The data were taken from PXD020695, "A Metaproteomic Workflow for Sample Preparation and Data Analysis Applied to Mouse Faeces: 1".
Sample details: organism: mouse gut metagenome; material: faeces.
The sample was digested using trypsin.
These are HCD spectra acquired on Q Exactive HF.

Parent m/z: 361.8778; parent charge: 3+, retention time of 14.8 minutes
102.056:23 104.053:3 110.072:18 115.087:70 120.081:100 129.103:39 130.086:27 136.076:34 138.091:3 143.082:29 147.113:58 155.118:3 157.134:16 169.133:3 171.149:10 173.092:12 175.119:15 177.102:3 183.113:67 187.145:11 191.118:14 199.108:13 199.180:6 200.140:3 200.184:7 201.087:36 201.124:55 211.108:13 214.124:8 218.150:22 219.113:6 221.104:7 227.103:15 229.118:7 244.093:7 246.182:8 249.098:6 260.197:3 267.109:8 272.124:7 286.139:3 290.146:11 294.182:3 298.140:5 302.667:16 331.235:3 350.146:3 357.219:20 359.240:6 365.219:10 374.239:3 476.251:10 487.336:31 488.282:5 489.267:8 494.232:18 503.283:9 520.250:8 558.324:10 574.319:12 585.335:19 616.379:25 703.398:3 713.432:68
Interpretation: AAEVPEAIRK 98%
Modified residues: none
Chemical formula: C47H82N14O15
Theoretical neutral mass: 1082.6084 Da
Intensity explained: 37%
Bond coverage: 6 of 9
Precursor neutral mass: 1082.612 Da
Residues the ladder does not order: A7-R9
Peaks accounted for: 102.056 (imm E), 115.087 (a2), 129.103 (y1-H2O), 130.086 (y1-NH3), 143.082 (b2), 147.113 (y1), 200.140 (y3-NH3++), 272.124 (b3), 298.140 (int(PEA)), 357.219 (y6++), 487.336 (y4), 616.379 (y5), 713.432 (y6)